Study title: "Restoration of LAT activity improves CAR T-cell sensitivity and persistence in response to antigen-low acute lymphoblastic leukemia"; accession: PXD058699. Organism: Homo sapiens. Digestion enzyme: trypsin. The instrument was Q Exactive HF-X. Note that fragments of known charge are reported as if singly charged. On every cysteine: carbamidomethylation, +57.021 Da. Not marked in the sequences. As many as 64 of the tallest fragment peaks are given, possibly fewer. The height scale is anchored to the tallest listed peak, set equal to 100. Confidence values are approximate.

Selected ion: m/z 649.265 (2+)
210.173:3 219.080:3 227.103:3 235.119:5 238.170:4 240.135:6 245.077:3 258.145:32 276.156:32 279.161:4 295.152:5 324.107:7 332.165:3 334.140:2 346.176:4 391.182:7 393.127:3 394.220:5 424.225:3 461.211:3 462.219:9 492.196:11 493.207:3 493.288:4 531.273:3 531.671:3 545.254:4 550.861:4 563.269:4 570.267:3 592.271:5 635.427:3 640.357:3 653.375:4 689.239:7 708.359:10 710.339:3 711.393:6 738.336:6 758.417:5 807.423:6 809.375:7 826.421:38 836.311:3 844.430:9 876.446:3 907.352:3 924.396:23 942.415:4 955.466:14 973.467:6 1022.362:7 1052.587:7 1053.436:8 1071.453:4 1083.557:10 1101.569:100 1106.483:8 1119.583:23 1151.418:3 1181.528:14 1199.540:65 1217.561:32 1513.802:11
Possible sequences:
1. RS[Phospho]S[Phospho]VVFADEK (0.99)
Molecular formula: C49H82N14O23P2
Monoisotopic mass: 1296.5152 Da
Bond coverage: 8 of 9
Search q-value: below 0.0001
Species: Homo sapiens
Observed mass: 1296.515 Da
Fragment annotation: 258.15 -> y_2-H2O, 276.16 -> y_2, 324.11 -> b_2, 334.14 -> FAD internal, 391.18 -> y_3, 393.13 -> b_3-H3PO4, 462.22 -> y_4, 492.20 -> b_4-H3PO4, 592.27 -> y_5-NH3, 689.24 -> b_5, 708.36 -> y_6, 738.34 -> b_6-H3PO4, 807.42 -> y_7, 809.38 -> b_7-H3PO4, 836.31 -> b_6, 876.45 -> y_8-H3PO4, 907.35 -> b_7, 924.40 -> b_8-H3PO4, 1022.36 -> b_8, 1053.44 -> b_9-H3PO4, 1151.42 -> b_9